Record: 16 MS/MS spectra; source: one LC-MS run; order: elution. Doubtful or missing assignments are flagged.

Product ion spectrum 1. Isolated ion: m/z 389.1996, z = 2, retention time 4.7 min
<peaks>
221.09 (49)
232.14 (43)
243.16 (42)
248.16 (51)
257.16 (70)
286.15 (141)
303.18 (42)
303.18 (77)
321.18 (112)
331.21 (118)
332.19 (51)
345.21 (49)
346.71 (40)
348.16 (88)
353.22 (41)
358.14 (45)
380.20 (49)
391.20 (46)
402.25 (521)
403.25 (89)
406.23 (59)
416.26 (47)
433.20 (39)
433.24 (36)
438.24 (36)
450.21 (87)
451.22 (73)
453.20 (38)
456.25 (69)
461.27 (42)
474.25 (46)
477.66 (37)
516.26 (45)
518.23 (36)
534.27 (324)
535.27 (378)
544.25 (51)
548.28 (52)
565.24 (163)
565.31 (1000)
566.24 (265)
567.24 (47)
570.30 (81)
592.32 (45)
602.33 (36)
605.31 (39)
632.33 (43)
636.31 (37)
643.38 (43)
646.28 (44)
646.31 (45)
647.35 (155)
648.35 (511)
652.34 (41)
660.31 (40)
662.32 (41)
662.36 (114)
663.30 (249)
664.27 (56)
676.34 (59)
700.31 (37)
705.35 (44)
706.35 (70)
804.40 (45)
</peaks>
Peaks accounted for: y2 at 232.14, b3-H2O at 358.14, parent-H2O^2 at 380.20, internal YLGG at 391.20, y4 at 402.25, y5-NH3 at 548.28, y5 at 565.31, y6 at 662.36
Sequence: DPYLGGR (confidence 0.90)

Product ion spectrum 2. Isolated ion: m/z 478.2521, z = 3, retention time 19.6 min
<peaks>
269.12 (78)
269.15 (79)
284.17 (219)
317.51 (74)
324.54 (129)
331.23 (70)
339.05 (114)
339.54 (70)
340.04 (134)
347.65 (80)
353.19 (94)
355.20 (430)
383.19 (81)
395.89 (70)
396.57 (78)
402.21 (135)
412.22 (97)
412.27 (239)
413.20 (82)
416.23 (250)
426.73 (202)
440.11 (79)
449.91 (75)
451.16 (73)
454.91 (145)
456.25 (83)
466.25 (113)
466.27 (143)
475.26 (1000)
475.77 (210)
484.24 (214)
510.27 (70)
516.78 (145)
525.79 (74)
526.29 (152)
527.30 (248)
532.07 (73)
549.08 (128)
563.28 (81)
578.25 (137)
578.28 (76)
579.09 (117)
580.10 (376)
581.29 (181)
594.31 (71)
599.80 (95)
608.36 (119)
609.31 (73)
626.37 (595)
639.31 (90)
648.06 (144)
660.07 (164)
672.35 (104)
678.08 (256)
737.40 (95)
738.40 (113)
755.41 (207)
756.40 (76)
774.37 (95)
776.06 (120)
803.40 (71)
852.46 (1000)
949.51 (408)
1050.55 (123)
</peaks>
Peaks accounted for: b4-H2O at 383.19, y3 at 412.27, internal DTLT(-18.01) at 413.20, y11^3 at 416.23, y7^2 at 426.73, y8-H2O^2 at 466.25, y8^2 at 475.26, b5 at 484.24, y4-NH3 at 510.27, y9^2 at 516.78, y4 at 527.30, b6-H2O at 563.28, b6 at 581.29, y5-H2O at 608.36, y5 at 626.37, y12-H2O^2 at 672.35, y6-H2O at 737.40, y6 at 755.41, y7 at 852.46, y8 at 949.51
Sequence: ADTLT(-18.01)PPEVDHKK (confidence 0.35); else ADT(-18.01)LTPPEVDHKK (confidence 0.35); else AD(-18.01)TLTPPEVDHKK (confidence 0.20)
Positional isomers that this scan does not fully resolve.

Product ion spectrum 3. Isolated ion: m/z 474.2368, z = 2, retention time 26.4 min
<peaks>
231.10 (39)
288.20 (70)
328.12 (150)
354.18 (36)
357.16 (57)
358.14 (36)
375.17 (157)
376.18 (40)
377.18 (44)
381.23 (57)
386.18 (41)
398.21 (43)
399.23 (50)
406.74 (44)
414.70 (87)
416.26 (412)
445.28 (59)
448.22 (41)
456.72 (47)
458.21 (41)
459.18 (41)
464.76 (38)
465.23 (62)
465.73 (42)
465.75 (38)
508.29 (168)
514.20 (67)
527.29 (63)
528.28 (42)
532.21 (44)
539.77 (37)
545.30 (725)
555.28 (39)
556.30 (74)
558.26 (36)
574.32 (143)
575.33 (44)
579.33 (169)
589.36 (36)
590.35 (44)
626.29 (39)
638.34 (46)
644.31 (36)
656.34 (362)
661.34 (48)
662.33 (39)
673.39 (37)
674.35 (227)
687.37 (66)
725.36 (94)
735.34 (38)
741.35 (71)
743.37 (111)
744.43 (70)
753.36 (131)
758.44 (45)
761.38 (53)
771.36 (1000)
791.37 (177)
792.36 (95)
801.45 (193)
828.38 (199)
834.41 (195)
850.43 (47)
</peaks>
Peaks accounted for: nothing assigned
Sequence: unassigned

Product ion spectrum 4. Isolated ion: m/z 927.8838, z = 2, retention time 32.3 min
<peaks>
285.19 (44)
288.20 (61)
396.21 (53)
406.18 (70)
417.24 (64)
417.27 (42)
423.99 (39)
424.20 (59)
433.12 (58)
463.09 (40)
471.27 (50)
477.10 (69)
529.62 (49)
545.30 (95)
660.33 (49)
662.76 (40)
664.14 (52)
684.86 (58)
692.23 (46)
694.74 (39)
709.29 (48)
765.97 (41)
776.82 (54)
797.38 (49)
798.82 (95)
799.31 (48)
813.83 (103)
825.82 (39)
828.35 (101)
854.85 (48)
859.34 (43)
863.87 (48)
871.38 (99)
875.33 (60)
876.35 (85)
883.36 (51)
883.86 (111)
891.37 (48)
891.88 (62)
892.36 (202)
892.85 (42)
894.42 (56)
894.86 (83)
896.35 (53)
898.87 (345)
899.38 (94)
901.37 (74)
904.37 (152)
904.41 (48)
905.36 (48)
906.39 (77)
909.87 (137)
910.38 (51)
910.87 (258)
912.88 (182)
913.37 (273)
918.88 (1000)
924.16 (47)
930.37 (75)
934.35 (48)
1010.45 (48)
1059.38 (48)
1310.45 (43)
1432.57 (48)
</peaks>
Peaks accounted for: y2 at 288.20, b4-H2O at 406.18, y3 at 417.24, b4 at 424.20, y4 at 545.30, y5 at 660.33, y15-H2O^2 at 854.85, y15^2 at 863.87, y7 at 894.42, parent-H2O^2 at 918.88, b12 at 1310.45
Sequence: QASHAQLGDAYDQEIR with an iron(III) ion in place of three protons (+52.911 Da) (unlocalised) (confidence 0.40)

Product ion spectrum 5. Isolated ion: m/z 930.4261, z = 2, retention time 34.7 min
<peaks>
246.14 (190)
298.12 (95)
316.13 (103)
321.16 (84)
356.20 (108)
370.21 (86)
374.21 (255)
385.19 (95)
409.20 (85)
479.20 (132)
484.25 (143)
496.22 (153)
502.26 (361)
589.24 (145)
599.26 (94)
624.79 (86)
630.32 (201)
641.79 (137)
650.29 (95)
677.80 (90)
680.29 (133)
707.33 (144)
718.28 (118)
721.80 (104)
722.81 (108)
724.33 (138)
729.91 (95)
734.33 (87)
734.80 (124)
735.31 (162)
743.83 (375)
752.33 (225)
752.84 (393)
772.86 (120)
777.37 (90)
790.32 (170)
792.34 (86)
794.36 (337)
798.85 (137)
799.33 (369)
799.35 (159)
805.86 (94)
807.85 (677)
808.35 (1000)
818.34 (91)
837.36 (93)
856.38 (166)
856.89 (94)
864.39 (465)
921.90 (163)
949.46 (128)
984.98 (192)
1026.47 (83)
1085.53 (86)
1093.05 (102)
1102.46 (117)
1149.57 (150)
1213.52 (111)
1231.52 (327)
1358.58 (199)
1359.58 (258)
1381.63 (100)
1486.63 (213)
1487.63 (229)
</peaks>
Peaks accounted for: y2 at 246.14, b2-H2O at 298.12, b2 at 316.13, internal QQL at 370.21, y3 at 374.21, y4-H2O at 484.25, internal QTHE at 496.22, y4 at 502.26, b4-H2O at 589.24, y5 at 630.32, b5-NH3 at 718.28, b5 at 735.31, b11^2 at 743.83, y12^2 at 772.86, b12-H2O^2 at 798.85, b12-NH3^2 at 799.33, b12-H2O^2 isotope at 799.35, b12^2 at 807.85, b12^2 isotope at 808.35, y13-H2O^2 at 856.89, b13^2 at 864.39, parent-NH3^2 at 921.90, b8 at 1102.46, b10 at 1358.58, b10 isotope at 1359.58, b11 at 1486.63, b11 isotope at 1487.63
Sequence: EWYQQTHEQQQQLN (confidence 0.99)

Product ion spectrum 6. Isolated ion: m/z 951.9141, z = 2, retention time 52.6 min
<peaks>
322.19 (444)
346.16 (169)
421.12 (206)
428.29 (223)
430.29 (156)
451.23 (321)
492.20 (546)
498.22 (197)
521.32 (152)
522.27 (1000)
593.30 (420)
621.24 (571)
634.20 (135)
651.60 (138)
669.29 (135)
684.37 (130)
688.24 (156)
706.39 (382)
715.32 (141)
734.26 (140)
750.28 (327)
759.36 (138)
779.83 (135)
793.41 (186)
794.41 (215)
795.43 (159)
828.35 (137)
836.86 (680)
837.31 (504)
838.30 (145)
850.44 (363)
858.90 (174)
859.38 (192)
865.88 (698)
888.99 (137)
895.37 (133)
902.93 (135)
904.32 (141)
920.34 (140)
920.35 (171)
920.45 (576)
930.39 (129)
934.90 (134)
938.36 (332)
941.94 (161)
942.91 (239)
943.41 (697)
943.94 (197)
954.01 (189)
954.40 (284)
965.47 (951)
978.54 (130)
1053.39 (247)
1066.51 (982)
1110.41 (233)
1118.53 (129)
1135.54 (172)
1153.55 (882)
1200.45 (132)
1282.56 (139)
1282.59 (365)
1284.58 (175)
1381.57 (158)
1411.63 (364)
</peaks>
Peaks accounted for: y2 at 322.19, y3 at 451.23, b4 at 492.20, y4 at 522.27, y5 at 593.30, b5 at 621.24, y6 at 706.39, b6 at 750.28, y14^2 at 779.83, y7 at 793.41, y15-NH3^2 at 828.35, y15^2 at 836.86, b7 at 837.31, y8 at 850.44, b8-H2O at 920.35, b8 at 938.36, parent-H2O^2 at 942.91, parent-NH3^2 at 943.41, y9 at 965.47, b9 at 1053.39, y10 at 1066.51, b10 at 1110.41, y11-H2O at 1135.54, y11 at 1153.55, y12 at 1282.59, b13 at 1381.57, y13 at 1411.63
Sequence: VMNM(+15.99)EESTN(+0.98)GSLAAEFR (confidence 0.95)

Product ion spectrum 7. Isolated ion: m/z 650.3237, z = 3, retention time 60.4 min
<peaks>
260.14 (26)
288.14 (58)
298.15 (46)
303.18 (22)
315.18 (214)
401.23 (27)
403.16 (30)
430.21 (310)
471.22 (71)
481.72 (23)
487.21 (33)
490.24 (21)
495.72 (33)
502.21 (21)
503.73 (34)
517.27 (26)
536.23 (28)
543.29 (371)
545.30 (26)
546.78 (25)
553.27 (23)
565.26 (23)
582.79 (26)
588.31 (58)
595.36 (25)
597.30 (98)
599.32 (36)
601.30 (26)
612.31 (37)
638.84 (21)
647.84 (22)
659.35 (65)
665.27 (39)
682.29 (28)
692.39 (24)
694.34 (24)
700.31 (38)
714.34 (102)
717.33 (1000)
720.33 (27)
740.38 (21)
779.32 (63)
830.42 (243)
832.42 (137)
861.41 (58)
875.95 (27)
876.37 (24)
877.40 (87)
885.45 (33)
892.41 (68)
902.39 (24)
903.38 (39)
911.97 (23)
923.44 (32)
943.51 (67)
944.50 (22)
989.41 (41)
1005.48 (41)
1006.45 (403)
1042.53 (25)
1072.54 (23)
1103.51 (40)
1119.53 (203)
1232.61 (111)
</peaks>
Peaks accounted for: internal LC(+71.04)-CO at 260.14, internal LC(+71.04) at 288.14, y3-NH3 at 298.15, y3 at 315.18, internal C(+71.04)LD at 403.16, y4 at 430.21, b4 at 471.22, internal NEKD at 487.21, b8^2 at 503.73, internal EKDY at 536.23, y5 at 543.29, b5 at 599.32, y6-NH3 at 700.31, b6 at 714.34, y6 at 717.33, y7 at 830.42, y14^2 at 861.41, b7 at 877.40, y8 at 943.51, b8-NH3 at 989.41, b8 at 1006.45, y9 at 1072.54, b9 at 1119.53, b10 at 1232.61
Sequence: NLNEKDYELLC(+71.04)LDGT(-18.01)R (confidence 0.85)

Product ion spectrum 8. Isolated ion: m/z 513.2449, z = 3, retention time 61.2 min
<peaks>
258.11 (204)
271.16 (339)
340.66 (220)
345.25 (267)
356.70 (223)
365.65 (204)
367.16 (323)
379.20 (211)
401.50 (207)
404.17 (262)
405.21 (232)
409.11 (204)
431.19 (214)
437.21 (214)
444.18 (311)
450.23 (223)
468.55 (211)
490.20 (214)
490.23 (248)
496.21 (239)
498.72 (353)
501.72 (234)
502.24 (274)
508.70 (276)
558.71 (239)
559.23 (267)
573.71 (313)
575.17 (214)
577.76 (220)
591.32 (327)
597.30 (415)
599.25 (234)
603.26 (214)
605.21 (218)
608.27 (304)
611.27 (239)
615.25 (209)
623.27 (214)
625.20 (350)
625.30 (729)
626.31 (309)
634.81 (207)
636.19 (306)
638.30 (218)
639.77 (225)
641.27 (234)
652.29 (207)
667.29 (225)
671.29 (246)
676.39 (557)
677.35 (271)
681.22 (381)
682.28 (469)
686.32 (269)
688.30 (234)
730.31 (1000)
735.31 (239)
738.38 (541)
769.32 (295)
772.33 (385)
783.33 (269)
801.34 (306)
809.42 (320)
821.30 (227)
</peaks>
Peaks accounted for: nothing assigned
Sequence: no peptide assigned

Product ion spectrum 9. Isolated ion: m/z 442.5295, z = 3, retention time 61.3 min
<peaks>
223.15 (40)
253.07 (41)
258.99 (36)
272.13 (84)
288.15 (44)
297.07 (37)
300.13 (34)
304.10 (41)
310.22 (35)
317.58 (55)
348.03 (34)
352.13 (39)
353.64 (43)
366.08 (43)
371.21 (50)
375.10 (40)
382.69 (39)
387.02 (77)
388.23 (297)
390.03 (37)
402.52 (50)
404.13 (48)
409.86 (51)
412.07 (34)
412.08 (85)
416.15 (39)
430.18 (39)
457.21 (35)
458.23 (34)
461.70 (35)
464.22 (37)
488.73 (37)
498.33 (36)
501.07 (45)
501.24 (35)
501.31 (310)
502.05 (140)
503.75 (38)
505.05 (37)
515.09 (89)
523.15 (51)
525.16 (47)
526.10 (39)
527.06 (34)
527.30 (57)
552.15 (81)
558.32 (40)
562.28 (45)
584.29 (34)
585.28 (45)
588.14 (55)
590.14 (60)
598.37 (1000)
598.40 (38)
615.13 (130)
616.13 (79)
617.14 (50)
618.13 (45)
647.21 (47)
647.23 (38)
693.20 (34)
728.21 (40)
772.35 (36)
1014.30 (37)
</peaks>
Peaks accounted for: y2-NH3 at 272.13, y3-NH3 at 371.21, b3 at 387.02, y3 at 388.23, y4 at 501.31, b4 at 502.05, y5 at 598.37, b5 at 615.13
Sequence: GM(+15.99)EDLIPLVNR, carrying an iron(III) ion in place of three protons (+52.911 Da) at an undetermined site (confidence 0.90)

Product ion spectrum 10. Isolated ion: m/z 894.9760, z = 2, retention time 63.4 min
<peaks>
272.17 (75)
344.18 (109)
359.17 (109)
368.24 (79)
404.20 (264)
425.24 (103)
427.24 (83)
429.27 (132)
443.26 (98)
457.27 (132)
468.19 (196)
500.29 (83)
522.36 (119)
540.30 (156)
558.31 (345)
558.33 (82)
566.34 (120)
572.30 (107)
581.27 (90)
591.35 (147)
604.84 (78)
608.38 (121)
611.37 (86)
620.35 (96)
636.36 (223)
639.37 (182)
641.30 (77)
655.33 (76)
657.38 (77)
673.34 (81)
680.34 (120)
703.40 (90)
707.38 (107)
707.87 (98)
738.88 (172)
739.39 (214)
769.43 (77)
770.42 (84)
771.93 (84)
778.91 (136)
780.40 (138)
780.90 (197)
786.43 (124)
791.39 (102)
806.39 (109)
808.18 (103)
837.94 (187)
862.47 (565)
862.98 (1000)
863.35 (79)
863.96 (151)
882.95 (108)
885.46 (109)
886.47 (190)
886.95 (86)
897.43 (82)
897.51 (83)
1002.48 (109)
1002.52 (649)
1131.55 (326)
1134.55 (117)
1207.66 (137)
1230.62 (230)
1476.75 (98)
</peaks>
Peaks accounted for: internal TLE at 344.18, b4 at 429.27, internal ITLE at 457.27, b5-H2O at 540.30, b5 at 558.31, b6-H2O at 639.37, b6 at 657.38, y12^2 at 680.34, y6 at 703.40, b7 at 786.43, parent-H2O^2 at 885.46, y9 at 1002.52, y10 at 1131.55, y11 at 1230.62
Sequence: TITLEVEPSDTIENVK via the M+1 peak (confidence 0.90)

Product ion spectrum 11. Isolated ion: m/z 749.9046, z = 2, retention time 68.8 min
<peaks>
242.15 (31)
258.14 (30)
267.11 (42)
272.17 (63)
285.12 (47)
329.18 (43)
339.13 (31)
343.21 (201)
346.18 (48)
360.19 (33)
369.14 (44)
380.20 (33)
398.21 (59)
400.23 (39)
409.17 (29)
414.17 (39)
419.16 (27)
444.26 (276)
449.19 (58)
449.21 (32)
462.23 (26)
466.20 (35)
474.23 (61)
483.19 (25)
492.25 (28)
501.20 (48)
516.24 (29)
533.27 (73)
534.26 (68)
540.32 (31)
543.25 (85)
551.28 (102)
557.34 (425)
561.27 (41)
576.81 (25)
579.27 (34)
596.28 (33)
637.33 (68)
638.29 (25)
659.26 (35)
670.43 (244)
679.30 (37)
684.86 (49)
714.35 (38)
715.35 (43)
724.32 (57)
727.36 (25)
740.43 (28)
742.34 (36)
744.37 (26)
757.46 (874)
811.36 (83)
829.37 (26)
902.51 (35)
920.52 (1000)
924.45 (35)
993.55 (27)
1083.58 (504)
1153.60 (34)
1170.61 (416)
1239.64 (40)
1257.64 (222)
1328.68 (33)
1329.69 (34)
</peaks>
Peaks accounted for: b3 at 242.15, y2 at 272.17, b4 at 329.18, y3 at 343.21, b5-H2O at 398.21, internal ASSY at 409.17, internal SYY at 414.17, y4 at 444.26, internal SSYY at 501.20, y5-NH3 at 540.32, a6 at 551.28, y5 at 557.34, b6-H2O at 561.27, y10-H2O^2 at 576.81, b6 at 579.27, y6 at 670.43, a7 at 714.35, b7-H2O at 724.32, y7-NH3 at 740.43, b7 at 742.34, y7 at 757.46, b8-H2O at 811.36, b8 at 829.37, y8-H2O at 902.51, y8 at 920.52, b9-H2O at 924.45, y9 at 1083.58, y10-NH3 at 1153.60, y10 at 1170.61, y11-H2O at 1239.64, y11 at 1257.64, y12 at 1328.68, y12 isotope at 1329.69
Sequence: LGASSYYSLLTAPR (confidence 0.99)

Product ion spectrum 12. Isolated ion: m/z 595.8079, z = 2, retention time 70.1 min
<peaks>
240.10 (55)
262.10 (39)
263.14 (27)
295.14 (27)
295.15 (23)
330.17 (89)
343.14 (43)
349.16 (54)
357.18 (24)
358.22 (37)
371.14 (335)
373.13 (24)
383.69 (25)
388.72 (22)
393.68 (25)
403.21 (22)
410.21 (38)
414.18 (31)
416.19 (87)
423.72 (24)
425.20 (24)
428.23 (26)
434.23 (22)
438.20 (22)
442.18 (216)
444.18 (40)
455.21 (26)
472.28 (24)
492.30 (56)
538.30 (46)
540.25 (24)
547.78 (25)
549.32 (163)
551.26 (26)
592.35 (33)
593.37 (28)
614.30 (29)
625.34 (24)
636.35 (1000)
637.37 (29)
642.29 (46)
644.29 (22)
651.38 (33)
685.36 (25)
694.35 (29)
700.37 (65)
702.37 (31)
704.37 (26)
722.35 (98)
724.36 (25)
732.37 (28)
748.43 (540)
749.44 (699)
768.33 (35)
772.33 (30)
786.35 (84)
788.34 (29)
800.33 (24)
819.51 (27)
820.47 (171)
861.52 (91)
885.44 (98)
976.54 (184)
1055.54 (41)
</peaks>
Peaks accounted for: b2 at 240.10, a3 at 343.14, b3 at 371.14, a4 at 414.18, b4 at 442.18, y4 at 492.30, y5 at 549.32, y6 at 636.35, b6 at 642.29, y7 at 749.44, y8 at 820.47
Sequence: (-18.01)-EQMAISGGFIR (confidence 0.75)

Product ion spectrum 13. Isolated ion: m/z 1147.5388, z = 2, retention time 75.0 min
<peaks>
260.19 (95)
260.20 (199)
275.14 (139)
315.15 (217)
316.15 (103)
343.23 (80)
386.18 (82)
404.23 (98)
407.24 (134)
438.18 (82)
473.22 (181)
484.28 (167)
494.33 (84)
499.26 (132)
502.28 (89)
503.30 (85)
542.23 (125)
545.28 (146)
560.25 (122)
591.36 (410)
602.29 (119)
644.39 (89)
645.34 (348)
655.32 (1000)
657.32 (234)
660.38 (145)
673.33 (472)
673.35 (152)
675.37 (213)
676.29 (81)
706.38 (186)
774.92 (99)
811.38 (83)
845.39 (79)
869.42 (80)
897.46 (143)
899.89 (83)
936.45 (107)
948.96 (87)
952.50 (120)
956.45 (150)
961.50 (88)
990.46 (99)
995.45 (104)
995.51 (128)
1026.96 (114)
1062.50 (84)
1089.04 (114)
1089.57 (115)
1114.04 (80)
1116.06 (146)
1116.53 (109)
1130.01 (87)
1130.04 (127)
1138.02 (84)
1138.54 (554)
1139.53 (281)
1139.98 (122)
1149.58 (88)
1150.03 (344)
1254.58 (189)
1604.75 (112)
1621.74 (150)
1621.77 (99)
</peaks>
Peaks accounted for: y2 at 260.20, b2 at 315.15, y3-CH4SO at 343.23, b3 at 386.18, y3 at 407.24, b4 at 473.22, y4-NH3 at 503.30, b5-H2O at 542.23, b5 at 560.25, y5 at 591.36, a6 at 645.34, b6-H2O at 655.32, b6 at 673.33, y6 at 706.38, y14^2 at 811.38, b9 at 956.45, y18^2 at 990.46, parent-H2O^2 at 1138.54, y14 at 1621.74
Sequence: WQASSLPADDLC(+71.04)TEN(+0.98)AIM(+15.99)LK (confidence 0.99)

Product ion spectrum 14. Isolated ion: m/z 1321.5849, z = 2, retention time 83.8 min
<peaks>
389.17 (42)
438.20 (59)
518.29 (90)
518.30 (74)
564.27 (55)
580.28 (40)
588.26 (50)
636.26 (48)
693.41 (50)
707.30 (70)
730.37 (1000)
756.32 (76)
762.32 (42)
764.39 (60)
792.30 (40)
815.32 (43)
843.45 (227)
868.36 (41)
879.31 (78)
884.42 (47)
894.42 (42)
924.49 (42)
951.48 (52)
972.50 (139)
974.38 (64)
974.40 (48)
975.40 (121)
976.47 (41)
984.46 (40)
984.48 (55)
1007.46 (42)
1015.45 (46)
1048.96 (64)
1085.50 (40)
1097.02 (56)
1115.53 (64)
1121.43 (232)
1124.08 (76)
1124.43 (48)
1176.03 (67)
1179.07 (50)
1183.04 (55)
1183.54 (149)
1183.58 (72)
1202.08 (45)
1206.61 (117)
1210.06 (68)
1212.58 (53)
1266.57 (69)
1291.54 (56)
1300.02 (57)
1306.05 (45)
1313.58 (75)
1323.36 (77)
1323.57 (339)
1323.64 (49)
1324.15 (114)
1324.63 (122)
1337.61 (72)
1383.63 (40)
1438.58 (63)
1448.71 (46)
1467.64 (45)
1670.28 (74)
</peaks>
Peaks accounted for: y4 at 518.30, y6 at 730.37, b7 at 792.30, y7 at 843.45, b8 at 879.31, y8 at 972.50, b9-H2O at 974.40, b10 at 1121.43, y10 at 1206.61
Sequence: SHLSESC(+47.98)SIESDIYAEIPDETLR (confidence 0.35)

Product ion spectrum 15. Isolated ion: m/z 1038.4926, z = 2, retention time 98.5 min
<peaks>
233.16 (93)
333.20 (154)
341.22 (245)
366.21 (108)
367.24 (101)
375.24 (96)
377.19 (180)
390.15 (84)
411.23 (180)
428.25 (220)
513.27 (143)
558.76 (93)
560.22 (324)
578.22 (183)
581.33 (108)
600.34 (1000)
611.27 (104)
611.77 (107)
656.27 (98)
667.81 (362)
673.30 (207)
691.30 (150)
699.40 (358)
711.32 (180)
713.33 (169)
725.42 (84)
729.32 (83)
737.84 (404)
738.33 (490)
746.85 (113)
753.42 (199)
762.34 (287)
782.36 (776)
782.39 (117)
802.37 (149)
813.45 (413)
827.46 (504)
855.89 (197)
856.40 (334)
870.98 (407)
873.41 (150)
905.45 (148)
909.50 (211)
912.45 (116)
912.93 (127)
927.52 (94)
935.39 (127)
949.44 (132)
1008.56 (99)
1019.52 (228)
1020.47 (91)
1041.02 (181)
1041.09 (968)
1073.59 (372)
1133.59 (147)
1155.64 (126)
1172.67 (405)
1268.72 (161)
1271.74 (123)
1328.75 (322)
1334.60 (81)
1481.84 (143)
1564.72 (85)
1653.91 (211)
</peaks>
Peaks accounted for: y3 at 366.21, b3 at 390.15, y4 at 513.27, b5-H2O at 560.22, b5 at 578.22, b6-H2O at 673.30, b6 at 691.30, b7 at 762.34, b12 at 1334.60
Sequence: NQM(+15.99)STIAGDC(+71.04)LLSAAFIAY (confidence 0.90)

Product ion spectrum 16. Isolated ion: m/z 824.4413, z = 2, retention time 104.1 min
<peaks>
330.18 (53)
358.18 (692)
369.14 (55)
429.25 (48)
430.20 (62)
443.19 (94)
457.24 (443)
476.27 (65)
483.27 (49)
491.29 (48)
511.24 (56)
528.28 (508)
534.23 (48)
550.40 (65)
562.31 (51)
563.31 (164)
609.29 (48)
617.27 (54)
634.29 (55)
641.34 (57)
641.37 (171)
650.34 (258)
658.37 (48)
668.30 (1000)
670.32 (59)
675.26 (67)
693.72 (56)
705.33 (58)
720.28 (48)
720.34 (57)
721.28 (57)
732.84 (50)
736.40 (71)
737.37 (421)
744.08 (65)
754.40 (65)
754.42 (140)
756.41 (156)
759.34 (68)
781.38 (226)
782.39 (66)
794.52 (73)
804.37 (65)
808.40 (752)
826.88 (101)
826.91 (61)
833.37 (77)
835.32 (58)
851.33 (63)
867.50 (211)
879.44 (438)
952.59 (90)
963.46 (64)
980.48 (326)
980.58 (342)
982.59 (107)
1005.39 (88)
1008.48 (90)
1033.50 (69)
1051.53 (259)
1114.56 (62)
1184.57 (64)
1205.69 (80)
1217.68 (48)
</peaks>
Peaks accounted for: y4 at 443.19, internal PLILL at 550.40, b6 at 641.34, y6 at 668.30, b7-H2O at 736.40, b7 at 754.42, y7 at 781.38, b8 at 867.50, a9 at 952.59, b9 at 980.58, b11 at 1205.69, y11 at 1217.68
Sequence: EGPFPLILLPQFGGY (confidence 0.80)

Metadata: Origin (species): Homo sapiens. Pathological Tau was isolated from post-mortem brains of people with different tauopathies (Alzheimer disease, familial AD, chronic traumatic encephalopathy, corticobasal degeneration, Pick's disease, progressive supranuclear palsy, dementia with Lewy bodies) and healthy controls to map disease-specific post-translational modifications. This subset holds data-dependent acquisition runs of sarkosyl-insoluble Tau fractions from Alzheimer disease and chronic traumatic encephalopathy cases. Cortex homogenised, sarkosyl-insoluble fraction isolated by ultracentrifugation, FASP trypsin digestion with acrylamide alkylation, C18 desalting; nanoElute C18 90 min gradient on timsTOF Pro in DDA-PASEF mode. Experimental condition: material: cerebral cortex; clinical group: chronic traumatic encephalopathy; extract: sarkosyl-insoluble fraction. For digestion, trypsin was used. Measured on timsTOF Pro.